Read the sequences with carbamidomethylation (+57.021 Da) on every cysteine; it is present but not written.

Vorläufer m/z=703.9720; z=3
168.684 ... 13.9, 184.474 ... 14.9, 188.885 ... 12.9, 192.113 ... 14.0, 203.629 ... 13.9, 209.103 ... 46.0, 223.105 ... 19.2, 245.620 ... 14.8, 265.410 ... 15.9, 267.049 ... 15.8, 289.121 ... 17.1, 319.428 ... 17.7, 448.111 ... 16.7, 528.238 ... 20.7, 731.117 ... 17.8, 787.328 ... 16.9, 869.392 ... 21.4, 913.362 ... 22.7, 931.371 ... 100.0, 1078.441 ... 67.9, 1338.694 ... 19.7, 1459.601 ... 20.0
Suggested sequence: AHKTDTQSYFGSGSDHDEK - probable, 90%
Theoretical neutral mass: 2108.9035 Da | Mass error: -4.4 ppm | Bonds covered: 5 of 18 | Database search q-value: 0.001 | From protein: DNA helicase RecQ (Fjoh_0281, A5FNA4) | Position in protein: 451-469 | Residues whose order the peaks leave open: A1-H2, K3-Y9, G11-S12, G13-D15, H16-K19
Assigned peaks: {"y_9": 931.371, "y_10": 1078.441, "b_2": 209.103, "y_9-H2O": 913.362, "y_4": 528.238, "y_7": 787.328}

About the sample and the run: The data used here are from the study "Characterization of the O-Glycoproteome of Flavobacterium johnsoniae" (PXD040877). The origin of the sample is Flavobacterium johnsoniae UW101. The sample: strain: UW101; extract: SDS-PAGE gel bands, trypsin digest. Digest: trypsin. Measurements were performed with Orbitrap Fusion Lumos as the instrument.